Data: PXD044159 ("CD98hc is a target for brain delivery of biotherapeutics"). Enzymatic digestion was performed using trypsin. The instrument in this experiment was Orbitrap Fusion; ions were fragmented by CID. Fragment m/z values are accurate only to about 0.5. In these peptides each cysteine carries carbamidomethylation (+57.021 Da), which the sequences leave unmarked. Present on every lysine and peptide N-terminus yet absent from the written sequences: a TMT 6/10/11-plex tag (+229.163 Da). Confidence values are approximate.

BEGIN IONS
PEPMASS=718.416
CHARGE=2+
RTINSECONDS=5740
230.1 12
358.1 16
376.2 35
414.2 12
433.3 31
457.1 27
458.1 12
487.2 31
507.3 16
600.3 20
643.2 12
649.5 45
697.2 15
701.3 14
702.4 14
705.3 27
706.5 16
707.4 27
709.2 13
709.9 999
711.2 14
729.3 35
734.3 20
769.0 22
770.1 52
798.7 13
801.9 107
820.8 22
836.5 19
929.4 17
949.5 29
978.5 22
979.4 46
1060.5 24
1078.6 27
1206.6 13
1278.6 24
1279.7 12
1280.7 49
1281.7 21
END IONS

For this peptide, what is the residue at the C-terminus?
The residue is lysine (K).

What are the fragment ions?
y1 at 376.2, y2 at 507.3, y4 at 707.4, y6 at 949.5, y7 at 1078.6, b2 at 487.2, b3 at 600.3, b4 at 729.3, b7 at 1060.5

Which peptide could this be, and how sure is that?
QELESLMK
Reliability: 0.99
Other contenders: none

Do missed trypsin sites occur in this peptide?
Missed cleavages: none.